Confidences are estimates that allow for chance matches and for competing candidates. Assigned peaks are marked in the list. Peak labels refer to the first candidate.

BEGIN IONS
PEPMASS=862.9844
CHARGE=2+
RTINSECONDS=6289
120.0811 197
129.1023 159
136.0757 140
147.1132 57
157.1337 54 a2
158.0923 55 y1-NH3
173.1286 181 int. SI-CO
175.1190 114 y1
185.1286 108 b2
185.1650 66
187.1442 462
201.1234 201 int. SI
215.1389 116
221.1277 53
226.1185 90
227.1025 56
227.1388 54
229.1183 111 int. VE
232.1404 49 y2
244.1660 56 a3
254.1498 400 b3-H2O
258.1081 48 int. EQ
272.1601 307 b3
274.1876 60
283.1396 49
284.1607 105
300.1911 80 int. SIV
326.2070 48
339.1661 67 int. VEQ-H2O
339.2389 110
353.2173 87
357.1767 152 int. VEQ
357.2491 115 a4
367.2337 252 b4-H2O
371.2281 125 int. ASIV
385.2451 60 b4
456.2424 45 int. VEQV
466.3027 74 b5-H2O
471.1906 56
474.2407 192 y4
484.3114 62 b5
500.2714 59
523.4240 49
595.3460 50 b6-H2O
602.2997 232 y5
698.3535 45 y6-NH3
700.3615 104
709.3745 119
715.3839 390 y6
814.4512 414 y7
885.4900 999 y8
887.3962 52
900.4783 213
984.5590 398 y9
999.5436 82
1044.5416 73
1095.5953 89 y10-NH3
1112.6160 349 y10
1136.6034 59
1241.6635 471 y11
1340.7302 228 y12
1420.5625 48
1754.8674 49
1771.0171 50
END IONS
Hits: {"LASIVEQVAVLQNQGR": "99%"}
Theoretical neutral mass: 1723.9581 Da; Mass error: -2.2 ppm; Intensity explained: 69%; Taxon: Dicentrarchus labrax; Neutral mass: 1723.954 Da

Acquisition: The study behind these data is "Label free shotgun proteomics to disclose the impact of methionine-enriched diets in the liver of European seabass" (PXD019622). The biological source of the sample is Dicentrarchus labrax. Recorded for this sample: material: liver; time: 85 days of feeding. Peptides were generated by digestion with trypsin. MS used: Q Exactive.